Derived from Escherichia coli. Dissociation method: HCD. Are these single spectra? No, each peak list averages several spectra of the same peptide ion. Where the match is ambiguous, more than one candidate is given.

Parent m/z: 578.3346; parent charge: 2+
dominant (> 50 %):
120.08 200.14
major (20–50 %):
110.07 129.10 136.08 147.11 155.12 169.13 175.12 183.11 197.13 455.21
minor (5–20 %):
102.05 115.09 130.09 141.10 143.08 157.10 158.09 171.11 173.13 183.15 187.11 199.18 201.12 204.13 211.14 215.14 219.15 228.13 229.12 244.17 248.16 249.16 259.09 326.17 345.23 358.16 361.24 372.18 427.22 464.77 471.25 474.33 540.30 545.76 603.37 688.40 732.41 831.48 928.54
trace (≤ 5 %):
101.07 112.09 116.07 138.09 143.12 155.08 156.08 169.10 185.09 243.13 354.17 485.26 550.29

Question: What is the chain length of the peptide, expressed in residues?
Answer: The peptide has 10 residues.

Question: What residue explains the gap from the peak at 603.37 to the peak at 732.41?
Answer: Subtraction gives 129.04, which matches the residue mass of glutamate (E) (129.04).

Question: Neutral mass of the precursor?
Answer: From (m/z − 1.00728) × 2 we get 1154.655 Da.

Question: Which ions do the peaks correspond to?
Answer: 147.11 y1, 248.16 y2, 361.24 y3, 474.33 y4, 603.37 y5, 732.41 y6, 831.48 y7, 928.54 y8, 464.77 y8^2, 228.13 b2, 129.10 y1-H2O, 130.09 y1-NH3, 200.14 a2, 326.17 int(PVE), 354.17 int(EEL-H2O), 358.16 int(VEE), 372.18 int(EEL), 455.21 int(PVEE), 471.25 int(VEEL), 485.26 int(EELI), 102.05 imm E

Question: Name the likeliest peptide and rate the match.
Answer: NLPVEELITK (confident)

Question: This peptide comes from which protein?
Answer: Superoxide dismutase [Mn] (sodA, P00448), residues 51 to 60.

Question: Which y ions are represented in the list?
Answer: y1, y2, y3, y4, y5, y6, y7 and y8.

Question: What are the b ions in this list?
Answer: b2.

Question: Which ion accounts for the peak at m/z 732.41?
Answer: The signal at m/z 732.41 is annotated y6: the last 6 residues (EELITK), charge 1+.